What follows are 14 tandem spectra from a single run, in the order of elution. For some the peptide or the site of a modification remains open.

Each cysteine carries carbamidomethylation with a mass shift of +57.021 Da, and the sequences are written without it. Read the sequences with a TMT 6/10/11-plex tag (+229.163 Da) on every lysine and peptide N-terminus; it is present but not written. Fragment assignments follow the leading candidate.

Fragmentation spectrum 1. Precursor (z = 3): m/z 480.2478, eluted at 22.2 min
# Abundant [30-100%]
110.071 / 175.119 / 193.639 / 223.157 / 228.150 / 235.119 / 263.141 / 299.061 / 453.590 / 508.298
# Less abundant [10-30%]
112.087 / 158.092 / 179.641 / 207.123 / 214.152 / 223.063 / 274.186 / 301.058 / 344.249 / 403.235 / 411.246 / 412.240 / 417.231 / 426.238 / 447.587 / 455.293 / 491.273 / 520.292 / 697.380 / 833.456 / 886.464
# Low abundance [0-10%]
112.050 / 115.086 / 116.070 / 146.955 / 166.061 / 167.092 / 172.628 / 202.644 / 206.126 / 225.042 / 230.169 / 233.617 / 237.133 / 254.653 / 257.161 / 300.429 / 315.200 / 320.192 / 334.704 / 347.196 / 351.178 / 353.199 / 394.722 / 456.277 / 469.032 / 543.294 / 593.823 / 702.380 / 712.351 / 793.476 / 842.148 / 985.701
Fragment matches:
175.12	y1 +R
274.19	y2 +V
411.25	y3 +H
206.13	y3^2+
508.30	y4 +P
254.65	y4^2+
702.38	y6 +GH
886.46	y8 +PS
193.64	b1^2+ +R
158.09	y1-NH3
257.16	y2-NH3
491.27	y4-NH3
455.29	b2-H3PO4
228.15	b2-H3PO4^2+
320.19	b4-H3PO4^2+
833.46	b6-H3PO4
417.23	b6-H3PO4^2+
447.59	prec-H3PO4^3+
207.12	internal HP-CO
235.12	internal HP
237.13	internal HV
110.07	immonium H
112.09	immonium R-NH3
230.17	intact tag
Ranking: {"RS(ph)PSGHPHVR": "99%"}
Elemental formula: C55[13C]4H97N21[15N]O18P
Precursor error: +1.6 ppm
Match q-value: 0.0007

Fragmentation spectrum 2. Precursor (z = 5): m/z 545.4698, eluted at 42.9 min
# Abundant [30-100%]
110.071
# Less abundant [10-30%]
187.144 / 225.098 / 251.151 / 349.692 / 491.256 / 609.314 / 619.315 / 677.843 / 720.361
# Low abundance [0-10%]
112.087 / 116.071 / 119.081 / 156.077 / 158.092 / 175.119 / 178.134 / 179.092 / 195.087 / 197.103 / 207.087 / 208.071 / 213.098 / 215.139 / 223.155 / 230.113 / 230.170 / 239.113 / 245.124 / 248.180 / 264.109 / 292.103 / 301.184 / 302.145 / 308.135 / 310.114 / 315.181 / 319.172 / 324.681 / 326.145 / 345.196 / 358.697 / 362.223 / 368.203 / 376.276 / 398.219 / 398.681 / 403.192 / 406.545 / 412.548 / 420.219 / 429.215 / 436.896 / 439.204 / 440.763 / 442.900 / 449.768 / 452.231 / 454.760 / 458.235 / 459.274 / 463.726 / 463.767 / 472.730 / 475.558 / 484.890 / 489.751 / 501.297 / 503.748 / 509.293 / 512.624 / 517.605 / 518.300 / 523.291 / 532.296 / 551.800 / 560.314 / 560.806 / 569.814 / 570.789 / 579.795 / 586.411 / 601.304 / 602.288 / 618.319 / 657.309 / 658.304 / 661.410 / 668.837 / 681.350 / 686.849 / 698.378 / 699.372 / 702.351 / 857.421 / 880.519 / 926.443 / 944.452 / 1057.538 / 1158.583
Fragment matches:
175.12	y1 +R
319.17	y3 +GS
420.22	y4 +T
491.26	y5 +A
619.32	y6 +Q
720.36	y7 +T
857.42	y8 +H
429.22	y8^2+
944.45	y9 +S
472.73	y9^2+
1057.54	y10 +I
1158.58	y11 +T
579.80	y11^2+
345.20	b1 +D
501.30	b2 +R
251.15	b2^2+
315.18	b3^2+ +Q
398.68	b4^2+ +S(ph)
503.75	b6^2+ +PL
658.30	b9^2+ +HGN(deam)
439.20	b9^3+
484.89	b10^3+ +H
158.09	y1-NH3
245.12	y2-NH3
302.15	y3-NH3
403.19	y4-NH3
601.30	y6-H2O
602.29	y6-NH3
926.44	y9-H2O
463.73	y9-H2O^2+
570.79	y11-H2O^2+
698.38	b4-H3PO4
349.69	b4-H3PO4^2+
398.22	b5-H3PO4^2+
454.76	b6-H3PO4^2+
523.29	b7-H3PO4^2+
551.80	b8-H3PO4^2+
609.31	b9-H3PO4^2+
677.84	b10-H3PO4^2+
187.14	internal IT-CO
195.09	internal HG
197.10	internal SH-CO
207.09	internal SH-H2O
215.14	internal IT
225.10	internal SH
230.11	internal TQ
239.11	internal HT
308.14	internal SHT-H2O
310.11	internal HGN(deam)
326.15	internal SHT
657.31	internal PLHGN(deam)H
110.07	immonium H
112.09	immonium R-NH3
230.17	intact tag
Ranking: {"DRQS(ph)PLHGN(deam)HITISHTQATGSR": "90%"}
Elemental formula: C107[13C]4H181N37[15N]O40P
Precursor error: -0.5 ppm

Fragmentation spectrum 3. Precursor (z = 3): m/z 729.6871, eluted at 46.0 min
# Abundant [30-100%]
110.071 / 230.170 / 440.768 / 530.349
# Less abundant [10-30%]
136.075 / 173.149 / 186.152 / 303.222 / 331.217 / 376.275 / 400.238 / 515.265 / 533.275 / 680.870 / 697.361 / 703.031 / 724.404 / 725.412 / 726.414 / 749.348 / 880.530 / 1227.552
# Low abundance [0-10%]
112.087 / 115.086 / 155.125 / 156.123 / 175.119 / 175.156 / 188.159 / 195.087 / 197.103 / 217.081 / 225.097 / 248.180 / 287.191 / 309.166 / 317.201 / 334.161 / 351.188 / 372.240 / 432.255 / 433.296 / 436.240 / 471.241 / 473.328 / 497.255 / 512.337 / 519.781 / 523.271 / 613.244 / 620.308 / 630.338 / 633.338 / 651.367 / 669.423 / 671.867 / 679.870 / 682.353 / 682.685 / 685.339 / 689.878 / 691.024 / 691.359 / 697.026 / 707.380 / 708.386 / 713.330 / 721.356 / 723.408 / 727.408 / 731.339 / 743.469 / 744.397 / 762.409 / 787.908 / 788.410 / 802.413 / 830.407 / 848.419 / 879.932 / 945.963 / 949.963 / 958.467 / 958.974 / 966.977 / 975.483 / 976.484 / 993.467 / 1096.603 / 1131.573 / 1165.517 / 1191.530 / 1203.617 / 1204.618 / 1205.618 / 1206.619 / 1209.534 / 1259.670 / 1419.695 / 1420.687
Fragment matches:
376.28	y1 +K
433.30	y2 +G
530.35	y3 +P
743.47	y5 +GR
372.24	y5^2+
880.53	y6 +H
440.77	y6^2+
1096.60	y8 +TD
1259.67	y9 +Y
630.34	y9^2+
679.87	y10^2+ +V
744.40	y11^2+ +E
787.91	y12^2+ +S
331.22	b1 +T
613.24	b3 +S(ph)D
512.34	y3-H2O
669.42	y4-NH3
432.26	y6-NH3^2+
879.93	y14-H3PO4^2+
400.24	b2-H3PO4
515.27	b3-H3PO4
731.34	b5-H3PO4
830.41	b6-H3PO4
993.47	b7-H3PO4
1209.53	b9-H3PO4
303.22	a1
697.03	prec-H3PO4^3+
195.09	internal HG
217.08	internal SE
351.19	internal HGR
110.07	immonium H
112.09	immonium R-NH3
136.08	immonium Y
230.17	intact tag
697.36	prec-H3PO4^3+ iso1
788.41	y12^2+ iso1
Ranking: {"TS(ph)DSEVYTDHGRPGK": "95%"}
Elemental formula: C84[13C]8H146N23[15N]2O34P
Precursor error: -0.7 ppm
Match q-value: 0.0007

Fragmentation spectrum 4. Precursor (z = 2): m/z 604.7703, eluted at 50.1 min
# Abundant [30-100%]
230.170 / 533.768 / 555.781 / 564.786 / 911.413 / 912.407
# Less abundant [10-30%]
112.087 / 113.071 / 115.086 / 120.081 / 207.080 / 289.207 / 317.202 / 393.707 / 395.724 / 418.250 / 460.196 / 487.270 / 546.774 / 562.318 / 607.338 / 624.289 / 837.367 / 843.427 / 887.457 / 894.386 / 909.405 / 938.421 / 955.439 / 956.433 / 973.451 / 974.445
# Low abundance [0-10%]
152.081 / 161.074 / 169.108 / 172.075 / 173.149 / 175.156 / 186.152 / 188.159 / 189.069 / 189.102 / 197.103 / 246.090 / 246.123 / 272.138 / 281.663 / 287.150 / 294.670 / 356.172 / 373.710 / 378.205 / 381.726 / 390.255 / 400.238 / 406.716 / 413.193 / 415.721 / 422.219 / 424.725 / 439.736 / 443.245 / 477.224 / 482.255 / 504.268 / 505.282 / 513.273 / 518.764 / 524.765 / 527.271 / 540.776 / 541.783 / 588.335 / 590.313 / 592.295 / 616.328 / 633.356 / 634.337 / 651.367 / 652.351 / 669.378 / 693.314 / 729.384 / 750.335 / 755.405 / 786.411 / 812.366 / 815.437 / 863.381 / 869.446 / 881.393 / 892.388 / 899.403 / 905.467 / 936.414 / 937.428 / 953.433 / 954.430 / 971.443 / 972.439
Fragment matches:
207.08	y2 +MG
477.22	y5 +RGG
624.29	y6 +F
317.20	b1 +S
418.25	b2 +T
189.07	y2-H2O
246.09	y3-H2O
460.20	y5-NH3
693.31	y7-H3PO4
400.24	b2-H2O
487.27	b3-H3PO4
634.34	b4-H3PO4
395.72	b5-H3PO4^2+
289.21	a1
390.26	a2
555.78	prec-H3PO4^2+
112.09	immonium R-NH3
120.08	immonium F
230.17	intact tag
Ranking: {"STS(ph)FRGGMG": "90%"}
Elemental formula: C44[13C]4H79N13[15N]O18PS
Precursor error: +0.1 ppm

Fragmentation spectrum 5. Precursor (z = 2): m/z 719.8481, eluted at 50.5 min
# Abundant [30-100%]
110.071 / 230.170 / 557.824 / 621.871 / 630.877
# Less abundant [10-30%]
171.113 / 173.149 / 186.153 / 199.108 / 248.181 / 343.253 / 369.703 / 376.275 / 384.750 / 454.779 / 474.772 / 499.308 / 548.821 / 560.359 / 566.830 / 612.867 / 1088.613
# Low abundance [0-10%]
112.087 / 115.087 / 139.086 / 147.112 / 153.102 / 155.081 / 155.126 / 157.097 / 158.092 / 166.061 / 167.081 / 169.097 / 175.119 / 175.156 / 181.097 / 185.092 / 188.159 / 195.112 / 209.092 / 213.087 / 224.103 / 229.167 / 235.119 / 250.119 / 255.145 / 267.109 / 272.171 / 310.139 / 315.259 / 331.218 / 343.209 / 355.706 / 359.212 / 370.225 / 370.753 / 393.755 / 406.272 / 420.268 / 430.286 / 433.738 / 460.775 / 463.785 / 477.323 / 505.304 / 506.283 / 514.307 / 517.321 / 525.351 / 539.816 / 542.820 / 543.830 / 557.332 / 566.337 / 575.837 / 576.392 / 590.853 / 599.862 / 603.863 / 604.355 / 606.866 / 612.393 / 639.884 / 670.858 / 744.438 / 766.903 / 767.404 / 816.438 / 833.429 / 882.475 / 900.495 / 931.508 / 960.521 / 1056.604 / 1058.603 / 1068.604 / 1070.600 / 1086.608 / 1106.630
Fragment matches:
175.12	y1 +R
272.17	y2 +P
343.21	y3 +A
343.25	b1 +L
430.29	b2 +S
517.32	b3 +S
604.36	b4 +S
158.09	y1-NH3
255.15	y2-NH3
499.31	b3-H2O
315.26	a1
670.86	prec-H3PO4^2+
110.07	immonium H
112.09	immonium R-NH3
230.17	intact tag
Ranking: {"LSSSS(ph)THSAPR": "35%", "LSSSST(ph)HSAPR": "15%", "LSSS(ph)STHSAPR": "10%", "LSSSSTHS(ph)APR": "5%"}
The fragments leave the site open.

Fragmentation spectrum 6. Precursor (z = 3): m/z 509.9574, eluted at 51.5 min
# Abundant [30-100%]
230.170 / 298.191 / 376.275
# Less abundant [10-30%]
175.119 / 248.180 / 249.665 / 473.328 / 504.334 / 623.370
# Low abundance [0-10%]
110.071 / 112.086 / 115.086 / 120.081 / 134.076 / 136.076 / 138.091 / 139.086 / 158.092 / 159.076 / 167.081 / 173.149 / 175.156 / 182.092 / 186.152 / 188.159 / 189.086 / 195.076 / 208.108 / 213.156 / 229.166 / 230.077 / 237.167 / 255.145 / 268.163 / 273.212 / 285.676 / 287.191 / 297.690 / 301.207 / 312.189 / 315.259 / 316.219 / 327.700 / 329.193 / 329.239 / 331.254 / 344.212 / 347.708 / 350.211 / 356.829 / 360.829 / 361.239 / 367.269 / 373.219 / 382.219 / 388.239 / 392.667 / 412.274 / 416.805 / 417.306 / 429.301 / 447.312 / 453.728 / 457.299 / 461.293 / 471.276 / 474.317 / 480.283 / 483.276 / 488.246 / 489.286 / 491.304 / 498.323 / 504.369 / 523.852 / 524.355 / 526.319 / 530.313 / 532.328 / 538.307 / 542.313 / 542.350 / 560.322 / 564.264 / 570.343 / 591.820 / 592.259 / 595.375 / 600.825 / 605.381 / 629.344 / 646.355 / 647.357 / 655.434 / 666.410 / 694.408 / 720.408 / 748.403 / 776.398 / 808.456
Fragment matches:
376.28	y1 +K
447.31	y2 +A
504.33	y3 +G
605.38	y4 +T
720.41	y5 +D
287.19	b1 +G
344.21	b2 +G
457.30	b3 +L
526.32	b4 +S(-h2o)
623.37	b5 +P
694.41	b6 +A
808.46	b7 +N
316.22	a2
429.30	a3
498.32	a4
595.38	a5
666.41	a6
230.17	intact tag
Ranking: {"GGLS(-h2o)PANDTGAK": "90%"}
Elemental formula: C60[13C]8H112N16[15N]2O21
Precursor error: +3.0 ppm
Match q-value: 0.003

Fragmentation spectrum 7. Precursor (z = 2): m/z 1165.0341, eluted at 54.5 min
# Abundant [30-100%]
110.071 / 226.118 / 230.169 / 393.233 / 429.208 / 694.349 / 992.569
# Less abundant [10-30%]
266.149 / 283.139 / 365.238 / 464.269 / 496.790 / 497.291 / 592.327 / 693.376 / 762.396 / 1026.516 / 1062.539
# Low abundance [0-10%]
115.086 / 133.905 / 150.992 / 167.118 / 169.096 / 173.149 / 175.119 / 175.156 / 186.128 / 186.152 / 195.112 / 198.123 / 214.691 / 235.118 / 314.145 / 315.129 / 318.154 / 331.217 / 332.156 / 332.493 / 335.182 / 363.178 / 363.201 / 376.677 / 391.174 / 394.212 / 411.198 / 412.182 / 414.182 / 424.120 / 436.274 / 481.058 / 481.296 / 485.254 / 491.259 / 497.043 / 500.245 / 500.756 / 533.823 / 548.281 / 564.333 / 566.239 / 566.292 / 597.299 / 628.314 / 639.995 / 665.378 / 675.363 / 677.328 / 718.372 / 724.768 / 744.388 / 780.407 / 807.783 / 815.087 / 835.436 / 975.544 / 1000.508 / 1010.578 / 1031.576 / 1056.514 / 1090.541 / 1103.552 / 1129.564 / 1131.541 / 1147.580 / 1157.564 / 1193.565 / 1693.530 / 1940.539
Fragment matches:
332.16	y3 +QGQ
429.21	y4 +P
500.25	y5 +A
597.30	y6 +P
694.35	y7 +P
1056.51	y10 +PQH
393.23	b1 +Y
464.27	b2 +A
592.33	b3 +Q
693.38	b4 +T
314.15	y3-H2O
315.13	y3-NH3
411.20	y4-H2O
412.18	y4-NH3
677.33	y7-NH3
675.36	b4-H2O
762.40	b5-H3PO4
365.24	a1
436.27	a2
564.33	a3
665.38	a4
167.12	internal PP-CO
169.10	internal PA
195.11	internal PP
198.12	internal PQ-CO
226.12	internal PQ
235.12	internal HP
266.15	internal PPA
283.14	internal PQG
363.18	internal PQH
363.20	internal PPAP
414.18	internal PQGM
491.26	internal PPAPQ
548.28	internal PPAPQG
110.07	immonium H
230.17	intact tag
Ranking: {"YAQTS(ph)PQGMPQHPPAPQGQ": "99%"}
Elemental formula: C95[13C]4H151N27[15N]O33PS
Precursor error: -1.1 ppm
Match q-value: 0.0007

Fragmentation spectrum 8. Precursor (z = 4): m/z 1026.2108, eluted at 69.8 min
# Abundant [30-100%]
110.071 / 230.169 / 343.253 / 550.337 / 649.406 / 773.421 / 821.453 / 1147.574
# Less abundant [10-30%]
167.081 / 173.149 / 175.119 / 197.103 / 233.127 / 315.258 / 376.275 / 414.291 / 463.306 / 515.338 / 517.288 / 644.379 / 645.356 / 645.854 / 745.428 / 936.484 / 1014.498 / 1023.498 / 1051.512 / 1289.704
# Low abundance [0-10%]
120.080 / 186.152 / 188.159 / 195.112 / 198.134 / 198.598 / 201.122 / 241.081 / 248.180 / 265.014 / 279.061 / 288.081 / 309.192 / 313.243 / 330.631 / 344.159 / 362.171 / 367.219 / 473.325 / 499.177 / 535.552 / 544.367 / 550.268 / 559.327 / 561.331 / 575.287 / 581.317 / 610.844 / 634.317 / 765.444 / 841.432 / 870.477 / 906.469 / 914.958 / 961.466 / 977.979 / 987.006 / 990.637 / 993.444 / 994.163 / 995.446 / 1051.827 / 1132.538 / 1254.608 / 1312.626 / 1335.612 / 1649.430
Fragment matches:
376.28	y1 +K
463.31	y2 +S
550.34	y3 +S
649.41	y4 +V
821.45	y6 +GD
936.48	y7 +N(deam)
1147.57	y9 +PN
343.25	b1 +L
414.29	b2 +A
515.34	b3 +T
644.38	b4 +E
773.42	b5 +E
870.48	b6 +P
610.84	b9^2+ +PPR
1289.70	b10-H3PO4
645.36	b10-H3PO4^2+
315.26	a1
745.43	a5
195.11	internal PP
288.08	internal N(deam)GD
344.16	internal PYT-H2O
362.17	internal PYT
499.18	internal PNN(deam)GD
110.07	immonium H
120.08	immonium F
230.17	intact tag
645.85	b10-H3PO4^2+ iso1
Ranking: {"LATEEPPPRS(ph)PPES(ph)ESEPYTFSHPNN(deam)GDVSSK": "90%"}
Elemental formula: C166[13C]8H265N41[15N]2O67P2
Precursor error: -4.7 ppm

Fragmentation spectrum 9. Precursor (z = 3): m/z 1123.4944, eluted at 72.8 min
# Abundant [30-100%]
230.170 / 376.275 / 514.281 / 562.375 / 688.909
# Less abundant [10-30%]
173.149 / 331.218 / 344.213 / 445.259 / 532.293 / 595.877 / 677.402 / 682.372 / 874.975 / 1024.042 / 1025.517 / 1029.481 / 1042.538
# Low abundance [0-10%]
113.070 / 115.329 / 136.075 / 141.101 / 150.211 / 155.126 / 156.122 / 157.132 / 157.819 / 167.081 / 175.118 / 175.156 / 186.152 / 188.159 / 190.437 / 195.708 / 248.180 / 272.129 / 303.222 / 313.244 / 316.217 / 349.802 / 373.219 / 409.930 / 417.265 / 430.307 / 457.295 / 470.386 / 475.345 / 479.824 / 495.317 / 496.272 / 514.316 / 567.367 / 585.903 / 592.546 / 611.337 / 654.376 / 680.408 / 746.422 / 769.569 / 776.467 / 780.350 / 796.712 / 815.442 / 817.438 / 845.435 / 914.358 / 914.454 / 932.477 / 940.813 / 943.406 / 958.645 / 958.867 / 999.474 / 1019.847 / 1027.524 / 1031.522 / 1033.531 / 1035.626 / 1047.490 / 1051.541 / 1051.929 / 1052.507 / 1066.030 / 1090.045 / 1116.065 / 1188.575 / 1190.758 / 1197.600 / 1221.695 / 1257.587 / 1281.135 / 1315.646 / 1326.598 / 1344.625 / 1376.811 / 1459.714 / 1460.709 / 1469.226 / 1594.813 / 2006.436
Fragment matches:
376.28	y1 +K
475.35	y2 +V
562.38	y3 +S
677.40	y4 +D
776.47	y5 +V
567.37	y6^2+ +K
1190.76	y7 +G
595.88	y7^2+
1376.81	y9 +GE
688.91	y9^2+
746.42	y10^2+ +D
874.98	y13^2+ +AGE
932.48	y14^2+ +D
331.22	b1 +T
445.26	b2 +N
780.35	b5 +S(ph)PA
943.41	b6 +Y
514.28	b3-H3PO4
611.34	b4-H3PO4
682.37	b5-H3PO4
845.44	b6-H3PO4
303.22	a1
417.27	a2
136.08	immonium Y
230.17	intact tag
Ranking: {"TNS(ph)PAYS(ph)DIS(ph)DAGEDGEGKVDSVK": "95%"}
Elemental formula: C124[13C]12H220N30[15N]3O59P3
Precursor error: -4.2 ppm

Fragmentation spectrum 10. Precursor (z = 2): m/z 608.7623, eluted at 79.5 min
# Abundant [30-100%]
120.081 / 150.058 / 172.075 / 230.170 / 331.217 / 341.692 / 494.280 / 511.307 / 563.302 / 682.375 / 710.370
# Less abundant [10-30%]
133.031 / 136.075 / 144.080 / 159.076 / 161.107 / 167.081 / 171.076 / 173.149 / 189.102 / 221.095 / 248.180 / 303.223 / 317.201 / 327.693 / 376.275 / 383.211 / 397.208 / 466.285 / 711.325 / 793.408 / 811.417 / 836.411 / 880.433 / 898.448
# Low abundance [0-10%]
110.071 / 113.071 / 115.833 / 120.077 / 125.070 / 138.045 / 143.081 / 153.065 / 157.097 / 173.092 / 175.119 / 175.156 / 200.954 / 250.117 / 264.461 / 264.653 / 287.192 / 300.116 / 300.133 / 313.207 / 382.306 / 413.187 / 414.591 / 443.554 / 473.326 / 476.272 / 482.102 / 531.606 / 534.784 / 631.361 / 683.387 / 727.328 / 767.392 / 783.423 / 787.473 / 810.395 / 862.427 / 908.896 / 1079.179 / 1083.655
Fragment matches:
150.06	y1 +M
221.10	y2 +A
331.22	b1 +T
494.28	b2 +Y
476.27	b2-H2O
563.30	b3-H3PO4
710.37	b4-H3PO4
811.42	b5-H3PO4
898.45	b6-H3PO4
303.22	a1
466.29	a2
120.08	immonium F
136.08	immonium Y
230.17	intact tag
Ranking: {"TYS(ph)FTSAM": "90%", "TYSFT(ph)SAM": "5%"}
The fragments leave the site open.
Elemental formula: C48[13C]4H79N9[15N]O19PS
Precursor error: +1.2 ppm
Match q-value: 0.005

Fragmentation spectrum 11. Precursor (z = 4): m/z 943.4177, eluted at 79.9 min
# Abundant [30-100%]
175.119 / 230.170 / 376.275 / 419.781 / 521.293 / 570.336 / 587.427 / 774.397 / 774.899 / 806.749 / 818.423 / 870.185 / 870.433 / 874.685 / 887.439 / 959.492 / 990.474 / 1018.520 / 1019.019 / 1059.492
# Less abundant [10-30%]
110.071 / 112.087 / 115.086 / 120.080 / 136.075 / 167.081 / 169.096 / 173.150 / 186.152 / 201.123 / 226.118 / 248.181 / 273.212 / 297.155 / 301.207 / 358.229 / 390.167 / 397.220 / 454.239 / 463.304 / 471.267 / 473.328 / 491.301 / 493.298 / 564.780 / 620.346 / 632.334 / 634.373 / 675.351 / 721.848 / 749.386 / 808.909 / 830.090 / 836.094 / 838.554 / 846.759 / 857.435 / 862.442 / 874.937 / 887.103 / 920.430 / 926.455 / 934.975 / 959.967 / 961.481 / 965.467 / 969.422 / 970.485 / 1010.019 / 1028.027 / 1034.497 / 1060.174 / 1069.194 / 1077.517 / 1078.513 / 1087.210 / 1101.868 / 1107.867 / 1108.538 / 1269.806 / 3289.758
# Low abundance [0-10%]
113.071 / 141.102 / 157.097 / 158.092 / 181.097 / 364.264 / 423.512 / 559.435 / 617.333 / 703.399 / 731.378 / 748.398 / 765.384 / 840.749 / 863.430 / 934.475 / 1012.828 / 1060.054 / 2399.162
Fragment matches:
175.12	y1 +R
471.27	y5
570.34	y6 +V
862.44	y8 +YE
959.49	y9 +P
675.35	y12^2+ +SFR
774.40	y14^2+ +PT
301.21	b1 +A
358.23	b2 +G
521.29	b3 +Y
634.37	b4 +L
158.09	y1-NH3
397.22	y4-NH3
454.24	y5-NH3
808.91	y15-H3PO4^2+
857.44	y16-H3PO4^2+
934.48	y18-H3PO4^2+
1018.52	y20-H3PO4^2+
703.40	b5-H3PO4
818.42	b6-H3PO4
990.47	b8-H3PO4
273.21	a1
493.30	a3
226.12	internal PAG
297.16	internal GPAA
390.17	internal PYE
112.09	immonium R-NH3
120.08	immonium F
136.08	immonium Y
230.17	intact tag
774.90	y14^2+ iso1
934.98	y18-H3PO4^2+ iso1
1019.02	y20-H3PO4^2+ iso1
Ranking: {"AGYLS(ph)DGDS(ph)PERPAGPPS(ph)PTSFRPYEVGPAAR": "95%"}
Elemental formula: C153[13C]4H240N42[15N]O59P3
Precursor error: -0.1 ppm
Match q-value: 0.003

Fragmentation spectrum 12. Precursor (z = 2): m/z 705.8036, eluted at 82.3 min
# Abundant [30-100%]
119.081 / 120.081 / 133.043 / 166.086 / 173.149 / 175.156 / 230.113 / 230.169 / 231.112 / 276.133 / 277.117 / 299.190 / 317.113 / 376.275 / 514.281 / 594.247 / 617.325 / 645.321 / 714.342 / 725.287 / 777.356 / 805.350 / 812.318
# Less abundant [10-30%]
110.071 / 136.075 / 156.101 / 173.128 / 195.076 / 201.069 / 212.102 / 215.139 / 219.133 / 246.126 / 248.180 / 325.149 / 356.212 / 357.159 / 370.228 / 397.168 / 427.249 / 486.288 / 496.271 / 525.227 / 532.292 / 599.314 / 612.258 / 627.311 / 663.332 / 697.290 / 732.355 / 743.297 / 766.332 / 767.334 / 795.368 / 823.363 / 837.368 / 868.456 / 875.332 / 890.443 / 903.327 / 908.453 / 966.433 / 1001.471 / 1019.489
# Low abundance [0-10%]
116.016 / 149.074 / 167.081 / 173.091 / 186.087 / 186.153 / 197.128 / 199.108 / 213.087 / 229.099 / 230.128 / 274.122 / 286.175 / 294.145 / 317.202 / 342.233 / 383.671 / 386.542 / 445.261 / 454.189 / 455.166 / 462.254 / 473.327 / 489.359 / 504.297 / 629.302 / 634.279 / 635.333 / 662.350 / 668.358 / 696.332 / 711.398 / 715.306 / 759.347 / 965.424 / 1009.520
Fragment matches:
166.09	y1 +F
294.15	y2 +Q
397.17	b1 +S(ph)
525.23	b3 +AG
612.26	b4 +S
743.30	b5 +M
903.33	b6 +C
276.13	y2-H2O
277.12	y2-NH3
370.23	b2-H3PO4
427.25	b3-H3PO4
514.28	b4-H3PO4
594.25	b4-H2O
645.32	b5-H3PO4
725.29	b5-H2O
805.35	b6-H3PO4
1019.49	b8-H3PO4
715.31	a5
875.33	a6
697.29	prec-NH3^2+
120.08	immonium F
133.04	immonium C(cam)
230.17	intact tag
Ranking: {"S(ph)AGSMCITQF": "99%"}
Elemental formula: C53[13C]4H93N13[15N]O21PS2
Precursor error: +0.2 ppm
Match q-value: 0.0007

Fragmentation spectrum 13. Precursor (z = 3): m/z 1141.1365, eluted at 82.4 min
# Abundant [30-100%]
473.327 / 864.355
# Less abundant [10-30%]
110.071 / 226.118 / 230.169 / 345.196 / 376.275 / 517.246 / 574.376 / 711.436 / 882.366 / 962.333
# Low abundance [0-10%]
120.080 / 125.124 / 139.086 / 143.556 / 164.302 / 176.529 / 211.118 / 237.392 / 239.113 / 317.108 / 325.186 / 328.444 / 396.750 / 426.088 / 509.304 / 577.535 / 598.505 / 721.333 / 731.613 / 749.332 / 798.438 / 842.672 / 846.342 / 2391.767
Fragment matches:
376.28	y1 +K
473.33	y2 +P
574.38	y3 +T
711.44	y4 +H
345.20	b1 +D
517.25	b3 +GD
962.33	b6 +S(ph)YD
396.75	y5-H2O^2+
509.30	y7-H2O^2+
749.33	b5-H3PO4
864.36	b6-H3PO4
211.12	internal HT-CO
226.12	internal PQ
239.11	internal HT
325.19	internal PQV
110.07	immonium H
120.08	immonium F
230.17	intact tag
Ranking: {"DGDS(ph)YDPYDFS(ph)DTEEEMPQVHTPK selected as M+1": "40%", "DGDS(ph)YDPYDFSDT(ph)EEEMPQVHTPK selected as M+1": "25%", "DGDS(ph)YDPY(ph)DFSDTEEEMPQVHTPK selected as M+1": "20%"}
The fragments leave the site open.

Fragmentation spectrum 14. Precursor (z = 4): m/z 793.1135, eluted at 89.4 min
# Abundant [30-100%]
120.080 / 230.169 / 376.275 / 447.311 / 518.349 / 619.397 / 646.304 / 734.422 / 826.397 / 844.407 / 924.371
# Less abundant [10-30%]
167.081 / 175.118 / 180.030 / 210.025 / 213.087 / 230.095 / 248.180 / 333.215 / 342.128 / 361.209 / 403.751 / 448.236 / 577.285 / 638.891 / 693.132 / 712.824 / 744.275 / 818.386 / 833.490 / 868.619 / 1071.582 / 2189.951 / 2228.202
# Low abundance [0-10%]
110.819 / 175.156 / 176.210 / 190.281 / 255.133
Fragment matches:
376.28	y1 +K
447.31	y2 +A
518.35	y3 +A
619.40	y4 +T
734.42	y5 +N(deam)
833.49	y6 +V
361.21	b1 +M
577.29	b3 +SE
744.28	b4 +S(ph)
646.30	b4-H3PO4
844.41	b6-H3PO4
924.37	b6-H2O
333.22	a1
120.08	immonium F
230.17	intact tag
Ranking: {"MSES(ph)PTPCSGSSFEETEALVN(deam)TAAK": "90%"}
Elemental formula: C124[13C]8H212N29[15N]2O52PS2
Precursor error: -1.2 ppm

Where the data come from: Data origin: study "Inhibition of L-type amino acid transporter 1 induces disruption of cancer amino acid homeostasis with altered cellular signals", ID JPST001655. Sample organism: Homo sapiens. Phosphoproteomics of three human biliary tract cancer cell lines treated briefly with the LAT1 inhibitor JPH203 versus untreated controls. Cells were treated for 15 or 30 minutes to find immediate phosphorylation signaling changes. Recorded for this sample: material: biliary tract cancer cells; strain: KKU-100; time: 15 min; extract: Fe(III)-IMAC phosphopeptide enrichment. The digesting enzyme was trypsin. Instrument used: Q Exactive.